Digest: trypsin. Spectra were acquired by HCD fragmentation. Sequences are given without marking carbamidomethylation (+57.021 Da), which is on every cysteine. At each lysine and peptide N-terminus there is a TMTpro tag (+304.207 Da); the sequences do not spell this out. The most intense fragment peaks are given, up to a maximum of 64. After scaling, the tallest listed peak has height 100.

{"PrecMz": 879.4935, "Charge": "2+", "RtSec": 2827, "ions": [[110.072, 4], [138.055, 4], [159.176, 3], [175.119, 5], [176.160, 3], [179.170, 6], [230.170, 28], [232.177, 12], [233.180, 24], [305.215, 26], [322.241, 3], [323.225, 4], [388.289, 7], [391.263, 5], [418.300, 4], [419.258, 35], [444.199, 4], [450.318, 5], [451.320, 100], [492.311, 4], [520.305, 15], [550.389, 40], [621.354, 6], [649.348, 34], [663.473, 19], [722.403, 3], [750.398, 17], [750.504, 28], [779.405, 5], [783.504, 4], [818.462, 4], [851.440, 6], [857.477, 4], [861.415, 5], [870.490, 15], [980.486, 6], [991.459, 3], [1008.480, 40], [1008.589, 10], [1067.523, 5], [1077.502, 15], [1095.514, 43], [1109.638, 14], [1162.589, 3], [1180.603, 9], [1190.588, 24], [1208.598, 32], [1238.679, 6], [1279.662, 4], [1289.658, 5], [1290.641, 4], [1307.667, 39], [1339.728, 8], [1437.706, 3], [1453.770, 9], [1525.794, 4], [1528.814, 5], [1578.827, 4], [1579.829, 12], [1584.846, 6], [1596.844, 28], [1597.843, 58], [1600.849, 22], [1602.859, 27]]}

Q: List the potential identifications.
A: NTETEESLVK
Conf.: high

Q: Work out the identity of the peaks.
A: cleaved tag at 305.215; a_1 at 391.263; b_1 at 419.258; y_1 at 451.320; a_2 at 492.311; b_2 at 520.305; y_2 at 550.389; a_3 at 621.354; b_3 at 649.348; y_3 at 663.473; a_4 at 722.403; b_4 at 750.398; y_4 at 750.504; parent-H2O 2+ at 870.490; a_6 at 980.486; b_6-NH3 at 991.459; b_6 at 1008.480; y_6 at 1008.589; a_7 at 1067.523; b_7-H2O at 1077.502; b_7 at 1095.514; y_7 at 1109.638; a_8 at 1180.603; b_8-H2O at 1190.588; b_8 at 1208.598; y_8 at 1238.679; b_9-H2O at 1289.658; b_9-NH3 at 1290.641; b_9 at 1307.667; y_9 at 1339.728

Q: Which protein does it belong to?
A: Guanylate kinase (GUK1, Q16774, Homo sapiens), residues 138 to 147.

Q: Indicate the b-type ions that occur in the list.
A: b1, b2, b3, b4, b6, b7, b8 and b9.